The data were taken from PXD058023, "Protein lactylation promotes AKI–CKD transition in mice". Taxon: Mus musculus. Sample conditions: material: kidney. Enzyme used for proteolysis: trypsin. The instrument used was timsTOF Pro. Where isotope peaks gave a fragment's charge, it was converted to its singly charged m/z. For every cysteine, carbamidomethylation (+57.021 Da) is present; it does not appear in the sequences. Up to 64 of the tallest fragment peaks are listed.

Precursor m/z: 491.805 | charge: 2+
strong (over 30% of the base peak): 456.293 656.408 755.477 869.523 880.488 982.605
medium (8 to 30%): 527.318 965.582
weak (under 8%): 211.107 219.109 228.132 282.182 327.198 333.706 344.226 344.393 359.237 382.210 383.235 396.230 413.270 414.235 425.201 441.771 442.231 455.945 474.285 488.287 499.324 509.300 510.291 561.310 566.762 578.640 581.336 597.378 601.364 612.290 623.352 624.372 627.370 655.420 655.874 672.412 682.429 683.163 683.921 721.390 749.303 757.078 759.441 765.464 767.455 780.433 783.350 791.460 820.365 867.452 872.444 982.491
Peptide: LNVK(+72.02)PLAR
P(correct): 0.75
Measured neutral mass: 981.595 Da
Interpreted peaks: y6 (755.477), y4 (456.293), y5 (656.408), p (982.605), y7 (869.523), b4 (527.318), a4 (499.324), b2 (228.132), b4-NH3 (510.291), b2-NH3 (211.107), b3 (327.198), b4-H2O (509.300), internal NVK(+72.02) (414.235), b5 (624.372), b7-NH3 (791.460), b7-NH3 2+ (396.230), internal PLA (282.182), y3 (359.237)